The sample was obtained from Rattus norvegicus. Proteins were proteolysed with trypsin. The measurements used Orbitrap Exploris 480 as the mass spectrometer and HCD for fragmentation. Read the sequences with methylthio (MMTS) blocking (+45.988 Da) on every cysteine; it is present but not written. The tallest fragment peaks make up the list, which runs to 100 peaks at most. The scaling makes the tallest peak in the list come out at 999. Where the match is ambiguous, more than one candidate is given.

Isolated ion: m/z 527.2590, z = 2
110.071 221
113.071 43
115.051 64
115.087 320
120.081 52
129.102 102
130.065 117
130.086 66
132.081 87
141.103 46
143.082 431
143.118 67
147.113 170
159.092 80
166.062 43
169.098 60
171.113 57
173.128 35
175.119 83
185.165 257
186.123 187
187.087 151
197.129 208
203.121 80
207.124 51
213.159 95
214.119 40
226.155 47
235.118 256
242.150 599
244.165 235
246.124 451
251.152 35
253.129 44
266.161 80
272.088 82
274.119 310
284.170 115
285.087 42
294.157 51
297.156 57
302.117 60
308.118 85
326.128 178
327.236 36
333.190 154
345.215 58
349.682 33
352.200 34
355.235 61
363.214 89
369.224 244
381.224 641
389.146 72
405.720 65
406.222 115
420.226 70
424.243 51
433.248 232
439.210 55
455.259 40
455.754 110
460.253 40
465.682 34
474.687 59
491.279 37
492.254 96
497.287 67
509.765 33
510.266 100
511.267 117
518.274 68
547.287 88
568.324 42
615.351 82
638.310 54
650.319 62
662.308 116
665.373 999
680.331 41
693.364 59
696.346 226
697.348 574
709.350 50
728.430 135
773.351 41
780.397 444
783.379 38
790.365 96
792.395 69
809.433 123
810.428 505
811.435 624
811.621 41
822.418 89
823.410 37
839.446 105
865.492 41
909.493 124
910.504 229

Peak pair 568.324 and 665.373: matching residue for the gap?
With a residue mass of 97.053, proline (P) matches the gap of 97.049.

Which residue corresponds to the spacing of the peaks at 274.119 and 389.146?
That is a gap of 115.027, so it matches aspartate (D) (residue mass 115.027).

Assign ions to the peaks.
{"175.12": "y1 +R", "369.22": "y3 +PP", "497.29": "y4 +Q", "568.32": "y5 +A", "665.37": "y6 +P", "333.19": "y6²⁺", "780.40": "y7 +D", "274.12": "b2 +SW", "389.15": "b3 +D", "352.20": "y3-NH3", "246.12": "a2", "297.16": "internal-PAQ", "159.09": "immonium W"}

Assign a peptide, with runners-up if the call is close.
- SWDPAQPPR (confidence 99%)

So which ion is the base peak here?
That's y6 at m/z 665.373, in other words the last 6 residues (PAQPPR), charge 1+.